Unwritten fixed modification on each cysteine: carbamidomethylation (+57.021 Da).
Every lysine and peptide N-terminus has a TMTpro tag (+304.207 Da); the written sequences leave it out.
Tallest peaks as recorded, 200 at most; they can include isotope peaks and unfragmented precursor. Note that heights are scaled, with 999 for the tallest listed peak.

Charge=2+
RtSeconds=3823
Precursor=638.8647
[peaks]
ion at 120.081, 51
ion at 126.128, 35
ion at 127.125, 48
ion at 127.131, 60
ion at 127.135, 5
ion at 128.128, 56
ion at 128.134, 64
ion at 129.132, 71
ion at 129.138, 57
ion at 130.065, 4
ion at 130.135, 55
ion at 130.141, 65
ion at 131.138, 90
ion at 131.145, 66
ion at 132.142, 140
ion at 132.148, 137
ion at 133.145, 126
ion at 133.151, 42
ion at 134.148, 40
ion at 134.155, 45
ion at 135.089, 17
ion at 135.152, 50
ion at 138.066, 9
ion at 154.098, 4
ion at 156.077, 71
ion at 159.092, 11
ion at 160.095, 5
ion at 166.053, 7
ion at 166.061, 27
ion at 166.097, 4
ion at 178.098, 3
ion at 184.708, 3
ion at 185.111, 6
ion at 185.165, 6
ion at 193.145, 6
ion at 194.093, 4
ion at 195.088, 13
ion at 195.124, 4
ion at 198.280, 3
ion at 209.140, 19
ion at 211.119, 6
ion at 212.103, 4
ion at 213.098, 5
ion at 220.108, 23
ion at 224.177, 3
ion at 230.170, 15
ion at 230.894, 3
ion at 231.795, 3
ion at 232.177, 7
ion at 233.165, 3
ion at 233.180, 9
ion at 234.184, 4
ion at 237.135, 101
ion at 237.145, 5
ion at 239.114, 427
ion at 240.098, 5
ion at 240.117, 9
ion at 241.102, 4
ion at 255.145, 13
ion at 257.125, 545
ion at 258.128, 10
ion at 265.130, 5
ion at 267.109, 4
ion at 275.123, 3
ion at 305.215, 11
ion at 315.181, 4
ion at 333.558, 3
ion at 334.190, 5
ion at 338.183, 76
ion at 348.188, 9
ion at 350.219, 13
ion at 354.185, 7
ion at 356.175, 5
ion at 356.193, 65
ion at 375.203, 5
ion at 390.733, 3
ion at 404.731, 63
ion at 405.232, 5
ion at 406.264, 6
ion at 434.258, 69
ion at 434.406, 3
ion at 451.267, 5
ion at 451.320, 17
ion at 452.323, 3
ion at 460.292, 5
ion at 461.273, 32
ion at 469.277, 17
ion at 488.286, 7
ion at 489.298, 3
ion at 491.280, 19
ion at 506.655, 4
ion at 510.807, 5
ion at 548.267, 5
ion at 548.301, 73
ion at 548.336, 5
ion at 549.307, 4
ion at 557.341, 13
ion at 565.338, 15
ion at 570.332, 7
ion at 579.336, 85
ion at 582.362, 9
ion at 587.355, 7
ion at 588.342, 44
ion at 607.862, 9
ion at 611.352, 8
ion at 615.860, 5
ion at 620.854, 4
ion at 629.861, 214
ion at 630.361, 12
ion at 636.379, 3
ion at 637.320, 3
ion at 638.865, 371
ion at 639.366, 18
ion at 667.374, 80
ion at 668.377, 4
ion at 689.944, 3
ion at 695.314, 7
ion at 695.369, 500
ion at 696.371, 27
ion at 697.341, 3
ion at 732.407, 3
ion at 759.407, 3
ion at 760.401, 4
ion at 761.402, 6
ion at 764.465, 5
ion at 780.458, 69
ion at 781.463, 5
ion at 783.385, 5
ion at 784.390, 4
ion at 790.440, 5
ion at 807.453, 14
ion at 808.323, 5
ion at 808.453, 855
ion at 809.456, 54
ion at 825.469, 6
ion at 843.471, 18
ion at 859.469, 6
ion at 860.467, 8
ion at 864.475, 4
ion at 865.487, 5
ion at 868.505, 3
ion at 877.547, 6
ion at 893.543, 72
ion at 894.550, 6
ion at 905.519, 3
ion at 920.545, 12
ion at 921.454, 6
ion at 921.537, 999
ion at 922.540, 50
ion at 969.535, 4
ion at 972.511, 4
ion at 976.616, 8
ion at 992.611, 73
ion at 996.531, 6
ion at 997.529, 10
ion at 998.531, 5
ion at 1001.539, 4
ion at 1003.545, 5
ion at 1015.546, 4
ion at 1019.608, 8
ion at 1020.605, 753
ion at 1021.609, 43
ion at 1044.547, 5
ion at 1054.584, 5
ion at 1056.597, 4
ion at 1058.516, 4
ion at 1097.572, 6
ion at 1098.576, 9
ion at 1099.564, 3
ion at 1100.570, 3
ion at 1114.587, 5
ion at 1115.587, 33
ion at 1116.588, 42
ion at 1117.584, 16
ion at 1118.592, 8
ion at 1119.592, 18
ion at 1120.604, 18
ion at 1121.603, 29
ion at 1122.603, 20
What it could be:
1. EGGFLLVHT 99%
Formula: C53[13C]7H94N12[15N]2O16
Theoretical neutral mass: 1275.7148 Da
Precursor error: +0.1 ppm
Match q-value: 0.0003
Source protein: Fatty acid synthase (Fasn, P19096)
Protein's organism: Mus musculus
Fragment annotation:
ion	m/z
imm F	120.081
reporter ion	126.128
reporter ion	127.125
reporter ion	127.131
reporter ion	127.135
reporter ion	128.128
reporter ion	128.134
reporter ion	129.132
reporter ion	129.138
reporter ion	130.135
reporter ion	130.141
reporter ion	131.138
reporter ion	131.145
reporter ion	132.142
reporter ion	132.148
reporter ion	133.145
reporter ion	133.151
reporter ion	134.148
reporter ion	134.155
reporter ion	135.152
int. VH-CO	209.140
int. VH	237.135
y2-H2O	239.114
y2-H2O iso1	240.117
y2	257.125
y2 iso1	258.128
whole tag	305.215
y3-H2O	338.183
int. LVH	350.219
y3	356.193
int. GGFL	375.203
a1	406.264
b1	434.258
y4-H2O	451.267
y4	469.277
b2	491.280
b3	548.301
b3 iso1	549.307
b8-H2O++	570.332
b8++	579.336
y5	582.362
precursor-H2O++	629.861
precursor-H2O++ iso1	630.361
precursor++	638.865
precursor++ iso1	639.366
a4	667.374
a4 iso1	668.377
b4	695.369
b4 iso1	696.371
a5	780.458
a5 iso1	781.463
b5-H2O	790.440
b5	808.453
b5 iso1	809.456
y8-H2O	825.469
y8	843.471
a6	893.543
a6 iso1	894.550
b6	921.537
b6 iso1	922.540
a7	992.611
b7	1020.605
b7 iso1	1021.609

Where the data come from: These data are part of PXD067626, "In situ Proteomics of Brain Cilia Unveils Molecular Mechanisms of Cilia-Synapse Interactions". Species of origin: Mus musculus. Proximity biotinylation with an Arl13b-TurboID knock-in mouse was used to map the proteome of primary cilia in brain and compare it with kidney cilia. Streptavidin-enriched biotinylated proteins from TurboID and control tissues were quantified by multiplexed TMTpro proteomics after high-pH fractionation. Sample details: extract: streptavidin-enriched biotinylated proteins; fraction: fraction 6. Protein digestion was performed with trypsin. Frag. method: HCD.